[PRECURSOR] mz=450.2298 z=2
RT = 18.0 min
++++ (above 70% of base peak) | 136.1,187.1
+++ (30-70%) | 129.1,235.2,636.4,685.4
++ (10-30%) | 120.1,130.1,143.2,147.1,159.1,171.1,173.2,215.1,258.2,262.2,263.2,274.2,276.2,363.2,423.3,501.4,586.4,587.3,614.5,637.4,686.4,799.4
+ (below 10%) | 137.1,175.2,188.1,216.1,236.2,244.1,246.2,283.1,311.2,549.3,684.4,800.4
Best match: DVVYFEK
Chance of being right: 99%
Calculated monoisotopic mass: 898.4436 Da; Precursor error: +1.6 ppm; Explained intensity: 53%; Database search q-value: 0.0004; From protein: Cob(II)yrinic acid a,c-diamide reductase (Nmar_1736, A9A2V5); Measured neutral mass: 898.445 Da
Marked peaks:
147.1: y1 +K
276.2: y2 +E
423.3: y3 +F
586.4: y4 +Y
685.4: y5 +V
215.1: b2 +DV
129.1: y1-H2O
258.2: y2-H2O
187.1: a2
120.1: imm. F
136.1: imm. Y
587.3: y4 isotope
686.4: y5 isotope

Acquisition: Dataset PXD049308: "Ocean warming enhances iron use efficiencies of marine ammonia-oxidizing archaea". Derived from Nitrosopumilus maritimus SCM1. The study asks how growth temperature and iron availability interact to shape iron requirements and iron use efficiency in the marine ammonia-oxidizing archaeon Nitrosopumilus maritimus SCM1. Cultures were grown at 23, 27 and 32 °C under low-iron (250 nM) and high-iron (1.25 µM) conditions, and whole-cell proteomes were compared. The sample: strain: SCM1; material: whole cells; medium: trace metal clean medium with 1 mM ammonia. Protease: trypsin. Measurements were performed with Orbitrap Fusion as the instrument. Expect fragment mass errors of up to 0.5 m/z.